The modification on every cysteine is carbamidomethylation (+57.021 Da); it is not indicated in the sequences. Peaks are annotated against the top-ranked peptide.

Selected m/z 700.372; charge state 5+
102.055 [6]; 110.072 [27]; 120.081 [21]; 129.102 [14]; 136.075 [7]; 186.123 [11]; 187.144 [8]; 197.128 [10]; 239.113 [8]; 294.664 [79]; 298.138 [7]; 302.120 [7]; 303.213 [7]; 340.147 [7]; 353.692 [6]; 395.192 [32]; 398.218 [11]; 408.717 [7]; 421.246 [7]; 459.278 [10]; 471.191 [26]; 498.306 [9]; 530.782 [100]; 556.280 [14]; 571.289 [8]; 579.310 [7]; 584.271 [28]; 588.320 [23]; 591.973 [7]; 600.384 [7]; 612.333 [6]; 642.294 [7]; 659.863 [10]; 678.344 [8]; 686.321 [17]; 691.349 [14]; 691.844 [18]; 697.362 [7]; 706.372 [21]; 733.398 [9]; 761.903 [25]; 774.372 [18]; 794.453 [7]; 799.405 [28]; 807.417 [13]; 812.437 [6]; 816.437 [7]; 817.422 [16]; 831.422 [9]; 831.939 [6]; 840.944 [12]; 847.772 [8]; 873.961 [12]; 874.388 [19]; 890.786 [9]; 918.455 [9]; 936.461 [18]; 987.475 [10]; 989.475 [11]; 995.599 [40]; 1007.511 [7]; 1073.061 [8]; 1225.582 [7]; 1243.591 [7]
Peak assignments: y5 (600.384) | y9 (995.599) | y9^2+ (498.306) | y12^2+ +EGH (659.863) | y13^2+ +F (733.398) | y14^2+ +G (761.903) | y15^2+ +T (812.437) | y16^2+ +G (840.944) | b3 +LFH (398.218) | b15^2+ (817.422) | b16^2+ +L (873.961) | b20^3+ (678.344) | y16-H2O^2+ (831.939) | y21-NH3^2+ (1073.061) | b7-H2O (794.453) | b24-NH3^2+ (1243.591) | internal PEA (298.138) | immonium E (102.055) | immonium H (110.072) | immonium F (120.081)
Potential peptides:
1. LFHTLTVQASTHPEALAGTGFEGHPQAVLQAIR: very likely, 90%
Mods: none
Elemental formula: C157H245N45O46
Theoretical neutral mass: 3496.8215 Da
Matched intensity: 27%
From protein: Sulfhydryl oxidase 2 (Qsox2, Q3TMX7)
Taxon: Mus musculus

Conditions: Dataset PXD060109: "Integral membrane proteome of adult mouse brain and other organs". The sample comes from Mus musculus. Digestion of the proteins employed trypsin.